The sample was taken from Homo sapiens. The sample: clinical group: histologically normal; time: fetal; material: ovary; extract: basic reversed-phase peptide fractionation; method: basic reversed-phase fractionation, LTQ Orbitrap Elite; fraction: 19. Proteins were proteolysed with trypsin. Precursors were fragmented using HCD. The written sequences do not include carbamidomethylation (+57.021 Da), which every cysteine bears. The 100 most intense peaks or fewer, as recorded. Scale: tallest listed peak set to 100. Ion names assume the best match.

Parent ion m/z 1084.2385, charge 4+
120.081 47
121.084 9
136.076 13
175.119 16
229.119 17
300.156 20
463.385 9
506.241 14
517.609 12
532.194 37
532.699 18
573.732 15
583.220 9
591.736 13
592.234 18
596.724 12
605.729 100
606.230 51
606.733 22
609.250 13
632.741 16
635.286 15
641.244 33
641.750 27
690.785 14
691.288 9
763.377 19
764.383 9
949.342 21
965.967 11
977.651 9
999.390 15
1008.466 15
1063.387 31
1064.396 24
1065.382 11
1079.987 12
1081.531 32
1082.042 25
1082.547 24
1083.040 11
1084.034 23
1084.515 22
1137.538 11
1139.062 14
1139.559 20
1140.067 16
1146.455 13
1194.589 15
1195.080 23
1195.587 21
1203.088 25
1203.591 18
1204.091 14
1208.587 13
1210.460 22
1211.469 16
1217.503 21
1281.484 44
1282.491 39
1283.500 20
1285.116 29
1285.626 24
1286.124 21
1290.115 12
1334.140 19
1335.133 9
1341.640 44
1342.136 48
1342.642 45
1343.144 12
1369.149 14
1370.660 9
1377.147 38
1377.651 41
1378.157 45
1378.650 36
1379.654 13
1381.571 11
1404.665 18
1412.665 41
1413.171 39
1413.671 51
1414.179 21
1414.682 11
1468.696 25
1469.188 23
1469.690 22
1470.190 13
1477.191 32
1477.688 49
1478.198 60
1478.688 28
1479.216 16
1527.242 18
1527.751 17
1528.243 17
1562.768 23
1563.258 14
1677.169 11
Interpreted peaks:
1478.198 y25++ 2nd isotope
1413.671 y24++ 2nd isotope
1477.688 y25++ isotope
1342.136 y22++ isotope
120.081 immonium F
1342.642 y22++ 2nd isotope
1378.157 y23++ 2nd isotope
1341.640 y22++
1377.651 y23++ isotope
1412.665 y24++
1413.171 y24++ isotope
1377.147 y23++
1378.650 y23++ 3rd isotope
1081.531 y18++
1477.191 y25++
1478.688 y25++ 3rd isotope
1203.088 y20++
1082.042 y18++ isotope
1468.696 y25-NH3++
1082.547 y18++ 2nd isotope
1469.188 y25-NH3++ isotope
1195.080 y20-NH3++ isotope
1469.690 y25-NH3++ 2nd isotope
1414.179 y24++ 3rd isotope
1195.587 y20-NH3++ 2nd isotope
300.156 int(AVE)
1139.559 y19++ isotope
763.377 y6
1203.591 y20++ isotope
175.119 y1
1140.067 y19++ 2nd isotope
635.286 y5
1194.589 y20-NH3++
1008.466 y8
506.241 y4
1204.091 y20++ 2nd isotope
1139.062 y19++
1470.190 y25-NH3++ 3rd isotope
136.076 immonium Y
1079.987 p-NH3++++
1343.144 y22++ 3rd isotope
965.967 y16-NH3++
1381.571 b11
1083.040 y18++ 3rd isotope
121.084 immonium F isotope
764.383 y6 isotope
Leading candidate: QMREM[+15.9949]EENFAVEAANYQDTIGRLQDEIQNMKEEMAR - toss-up or QM[+15.9949]REMEENFAVEAANYQDTIGRLQDEIQNMKEEMAR - long shot
Positional isomers that this scan does not fully resolve.
Protein: Vimentin (VIM, P08670)
Neutral mass: 4332.925 Da